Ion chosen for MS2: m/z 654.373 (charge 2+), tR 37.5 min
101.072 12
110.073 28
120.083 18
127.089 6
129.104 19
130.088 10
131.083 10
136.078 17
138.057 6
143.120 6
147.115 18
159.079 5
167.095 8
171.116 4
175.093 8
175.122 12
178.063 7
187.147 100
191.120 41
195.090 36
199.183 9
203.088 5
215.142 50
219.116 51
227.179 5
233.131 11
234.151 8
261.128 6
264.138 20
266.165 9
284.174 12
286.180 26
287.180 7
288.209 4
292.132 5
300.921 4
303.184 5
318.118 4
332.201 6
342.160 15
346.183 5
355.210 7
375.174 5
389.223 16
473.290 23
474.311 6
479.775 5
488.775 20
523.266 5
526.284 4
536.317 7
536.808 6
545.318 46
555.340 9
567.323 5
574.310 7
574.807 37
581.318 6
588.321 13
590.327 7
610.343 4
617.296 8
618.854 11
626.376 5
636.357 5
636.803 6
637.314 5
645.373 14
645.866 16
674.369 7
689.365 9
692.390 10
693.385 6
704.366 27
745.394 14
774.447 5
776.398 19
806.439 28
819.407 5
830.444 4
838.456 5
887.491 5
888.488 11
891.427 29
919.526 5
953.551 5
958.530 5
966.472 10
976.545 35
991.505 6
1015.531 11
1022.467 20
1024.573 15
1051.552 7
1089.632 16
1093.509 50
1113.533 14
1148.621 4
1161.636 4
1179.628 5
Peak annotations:
- b2, 219.116
- y10++, 545.318
- a2, 191.120
- y9, 976.545
- y7, 806.439
- H immonium, 110.073
- y9++, 488.775
- y1-H2O, 129.104
- F immonium, 120.083
- y1, 147.115
- precursor-NH3++, 645.866
- b4, 389.223
- y10, 1089.632
- b10, 1024.573
- precursor-H2O++, 645.373
- y2, 284.174
- y11++, 618.854
- y1-NH3, 130.088
- y6, 692.390
- y2-H2O, 266.165
- y10-H2O++, 536.317
- y3, 355.210
- y10-NH3++, 536.808
- b3, 332.201
- b11++, 581.318
- y8, 919.526
- y9-H2O, 958.530
- y9-H2O++, 479.775
- y11-NH3++, 610.343
- b11, 1161.636
Putative peptide: AFLGINHSLAHK [favoured, 80%] / AFLGINHSIAHK [outside chance, 20%]
I/L variants: identical fragment masses.

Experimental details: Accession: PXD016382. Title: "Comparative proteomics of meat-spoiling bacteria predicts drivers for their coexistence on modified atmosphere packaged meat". The sample: material: bacterial cells; medium: meat simulation medium; time: exponential growth phase. Digestion enzyme: trypsin. Which instrument and fragmentation? Q Exactive HF-X and HCD.